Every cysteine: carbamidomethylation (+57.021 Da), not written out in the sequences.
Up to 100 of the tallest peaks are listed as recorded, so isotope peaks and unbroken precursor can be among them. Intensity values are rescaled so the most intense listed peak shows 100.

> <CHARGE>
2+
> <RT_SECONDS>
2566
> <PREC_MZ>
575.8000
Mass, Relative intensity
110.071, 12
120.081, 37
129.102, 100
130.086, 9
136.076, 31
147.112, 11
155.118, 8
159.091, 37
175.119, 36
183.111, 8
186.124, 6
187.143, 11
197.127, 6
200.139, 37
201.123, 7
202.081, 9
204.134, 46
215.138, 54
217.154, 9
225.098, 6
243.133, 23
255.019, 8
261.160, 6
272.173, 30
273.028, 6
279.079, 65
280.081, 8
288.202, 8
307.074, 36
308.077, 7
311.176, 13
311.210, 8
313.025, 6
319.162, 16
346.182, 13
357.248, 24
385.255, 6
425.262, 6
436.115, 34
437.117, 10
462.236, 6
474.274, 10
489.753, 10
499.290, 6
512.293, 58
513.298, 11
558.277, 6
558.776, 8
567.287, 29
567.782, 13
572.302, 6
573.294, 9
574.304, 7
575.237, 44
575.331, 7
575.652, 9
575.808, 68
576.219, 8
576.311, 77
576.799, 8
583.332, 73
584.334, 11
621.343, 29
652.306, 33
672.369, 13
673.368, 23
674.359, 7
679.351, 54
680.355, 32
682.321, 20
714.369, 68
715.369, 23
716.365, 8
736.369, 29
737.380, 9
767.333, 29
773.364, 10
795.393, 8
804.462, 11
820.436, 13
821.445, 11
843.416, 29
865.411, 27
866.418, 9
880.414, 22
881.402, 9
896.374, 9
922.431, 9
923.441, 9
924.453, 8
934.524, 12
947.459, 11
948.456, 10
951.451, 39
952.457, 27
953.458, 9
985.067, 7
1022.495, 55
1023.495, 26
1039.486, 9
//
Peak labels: 147.112 y1, 204.134 y2, 319.162 y3, 652.306 y5, 767.333 y6, 880.414 y7, 951.451 y8, 1022.495 y9, 200.139 b2, 499.290 b5, 947.459 b8, 129.102 y1-18, 130.086 y1-17, 186.124 y2-18, 183.111 b2-17, 567.287 parent-17(2+), 120.081 F immonium, 159.091 W immonium, 948.456 b8+i, 952.457 y8+i, 953.458 y8+2i, 1023.495 y9+i
Candidate peptides:
#1 KAAIDWFDGK: 99%
Theoretical neutral mass: 1149.5819 Da | Precursor error: +3.1 ppm | Matched intensity: 29% | Order not fixed by the main ion series: W6-F7

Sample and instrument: Species of origin: Homo sapiens. Fragmentation | HCD.